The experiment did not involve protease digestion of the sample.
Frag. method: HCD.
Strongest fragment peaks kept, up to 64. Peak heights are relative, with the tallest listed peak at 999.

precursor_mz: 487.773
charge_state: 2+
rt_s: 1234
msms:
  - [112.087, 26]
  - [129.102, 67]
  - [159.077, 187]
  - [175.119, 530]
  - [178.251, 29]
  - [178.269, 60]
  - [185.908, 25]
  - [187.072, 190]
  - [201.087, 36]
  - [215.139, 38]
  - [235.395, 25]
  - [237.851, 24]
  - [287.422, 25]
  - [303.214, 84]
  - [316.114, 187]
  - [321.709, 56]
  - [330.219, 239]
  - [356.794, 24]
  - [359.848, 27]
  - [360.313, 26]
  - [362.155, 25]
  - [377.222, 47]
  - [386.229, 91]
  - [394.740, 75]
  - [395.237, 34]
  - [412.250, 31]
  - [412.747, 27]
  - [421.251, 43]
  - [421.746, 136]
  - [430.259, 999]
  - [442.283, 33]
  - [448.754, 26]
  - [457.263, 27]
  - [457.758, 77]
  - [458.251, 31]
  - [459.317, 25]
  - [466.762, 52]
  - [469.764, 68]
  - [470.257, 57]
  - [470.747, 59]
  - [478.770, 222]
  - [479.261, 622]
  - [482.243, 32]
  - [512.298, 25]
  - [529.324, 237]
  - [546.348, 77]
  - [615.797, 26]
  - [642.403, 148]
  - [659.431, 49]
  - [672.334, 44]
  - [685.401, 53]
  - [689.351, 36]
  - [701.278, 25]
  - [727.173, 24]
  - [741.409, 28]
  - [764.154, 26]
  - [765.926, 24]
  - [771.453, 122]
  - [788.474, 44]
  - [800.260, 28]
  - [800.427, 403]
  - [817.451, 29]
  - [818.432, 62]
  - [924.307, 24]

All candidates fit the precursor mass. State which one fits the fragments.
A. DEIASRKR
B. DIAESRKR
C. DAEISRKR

The peptide is DAEISRKR (C).

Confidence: confident, 99%
Peak identities: [(112.087, "immonium R-NH3"), (159.077, "a2"), (175.119, "y1"), (187.072, "b2"), (201.087, "int(AE)"), (303.214, "y2"), (316.114, "b3"), (321.709, "y5-NH3^2+"), (330.219, "y5^2+"), (386.229, "y6-NH3^2+"), (394.740, "y6^2+"), (421.251, "y7-H2O^2+"), (421.746, "y7-NH3^2+"), (430.259, "y7^2+"), (459.317, "y3"), (478.770, "p-H2O^2+"), (479.261, "p-NH3^2+"), (529.324, "y4-NH3"), (546.348, "y4"), (642.403, "y5-NH3"), (659.431, "y5"), (672.334, "b6"), (771.453, "y6-NH3"), (788.474, "y6"), (800.427, "b7")]